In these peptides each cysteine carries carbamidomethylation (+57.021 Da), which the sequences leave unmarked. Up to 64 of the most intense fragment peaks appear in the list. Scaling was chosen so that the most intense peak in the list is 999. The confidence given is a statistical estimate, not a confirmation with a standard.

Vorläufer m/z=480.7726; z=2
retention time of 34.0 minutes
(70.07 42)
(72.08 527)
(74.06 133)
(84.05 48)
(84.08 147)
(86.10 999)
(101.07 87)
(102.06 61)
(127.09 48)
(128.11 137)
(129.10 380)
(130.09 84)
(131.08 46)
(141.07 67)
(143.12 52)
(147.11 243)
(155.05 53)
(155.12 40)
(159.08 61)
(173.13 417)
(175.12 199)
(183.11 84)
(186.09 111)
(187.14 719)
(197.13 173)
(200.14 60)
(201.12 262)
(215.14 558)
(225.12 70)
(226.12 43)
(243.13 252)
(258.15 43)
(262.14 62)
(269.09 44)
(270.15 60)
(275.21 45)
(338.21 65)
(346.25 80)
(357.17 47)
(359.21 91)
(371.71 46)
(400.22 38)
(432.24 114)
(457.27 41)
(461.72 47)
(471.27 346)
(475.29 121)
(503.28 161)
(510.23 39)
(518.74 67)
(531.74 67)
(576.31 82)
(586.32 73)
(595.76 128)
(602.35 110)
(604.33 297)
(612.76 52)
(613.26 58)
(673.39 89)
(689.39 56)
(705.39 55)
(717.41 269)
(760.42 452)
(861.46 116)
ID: VTSAVAGLDK [0.99]
Modifications: none | Calculated mass: 959.5288 Da | Error: +2.0 ppm | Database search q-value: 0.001 | Source protein: Phosphoglycerate kinase (CAUS1442_LOCUS5237, A0A7R9ZL45) | Protein positions: 141-150 | Organism: Craspedostauros australis | Residues whose order the peaks leave open: none
Matched peaks: {"72.08": "Imm-V", "74.06": "Imm-T", "84.08": "Imm-K-NH3", "86.10": "Imm-L/I", "129.10": "y1-H2O", "130.09": "y1-NH3", "131.08": "SA-CO internal", "141.07": "SA-H2O internal", "147.11": "y1", "159.08": "SA internal", "173.13": "a2", "183.11": "b2-H2O", "201.12": "b2", "258.15": "SAV internal", "262.14": "y2", "270.15": "b3-H2O", "357.17": "AGLD internal", "371.71": "y8-H2O++", "432.24": "y4", "503.28": "y5", "586.32": "b7", "602.35": "y6", "673.39": "y7", "760.42": "y8", "861.46": "y9"}

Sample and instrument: Organism(s): Craspedostauros australis. Proteolytic enzyme: trypsin. The experiment used Q Exactive HF as its mass spectrometer.